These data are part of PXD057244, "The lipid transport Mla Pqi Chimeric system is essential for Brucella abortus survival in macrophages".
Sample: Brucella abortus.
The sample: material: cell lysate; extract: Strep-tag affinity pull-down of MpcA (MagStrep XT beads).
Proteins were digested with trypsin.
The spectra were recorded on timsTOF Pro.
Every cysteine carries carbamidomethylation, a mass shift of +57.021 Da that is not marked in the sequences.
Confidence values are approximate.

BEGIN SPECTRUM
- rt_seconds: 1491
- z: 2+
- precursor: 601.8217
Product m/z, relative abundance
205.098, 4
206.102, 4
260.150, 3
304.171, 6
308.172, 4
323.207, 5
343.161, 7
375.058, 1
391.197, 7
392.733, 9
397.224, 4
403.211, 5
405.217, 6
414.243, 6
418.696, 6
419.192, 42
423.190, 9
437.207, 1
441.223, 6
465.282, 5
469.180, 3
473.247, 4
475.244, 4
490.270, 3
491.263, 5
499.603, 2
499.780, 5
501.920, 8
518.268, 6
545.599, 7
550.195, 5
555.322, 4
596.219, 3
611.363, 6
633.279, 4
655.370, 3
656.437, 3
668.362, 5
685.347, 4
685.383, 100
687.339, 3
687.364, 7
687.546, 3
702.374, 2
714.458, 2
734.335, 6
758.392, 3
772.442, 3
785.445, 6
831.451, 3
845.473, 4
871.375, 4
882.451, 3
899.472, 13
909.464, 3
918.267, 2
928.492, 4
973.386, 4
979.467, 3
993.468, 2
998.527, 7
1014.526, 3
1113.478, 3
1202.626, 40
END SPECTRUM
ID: GFVDVPGKPMR (almost certain)
Calculated monoisotopic mass: 1201.6278 Da
Mass error: +0.9 ppm
Matched intensity: 48%
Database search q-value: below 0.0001
Source protein: Hypothetical CobW (BruAb1_1308, Q57CJ1)
Precursor neutral mass: 1201.629 Da
Annotation:
b2 205.10
b3 304.17
a4 391.20
y7^2+ 392.73
y3 403.21
b4 419.19
a5 490.27
y9-17^2+ 491.26
y9^2+ 499.78
b5 518.27
y6-17 668.36
y6 685.38
y8-17 882.45
y8 899.47
y9 998.53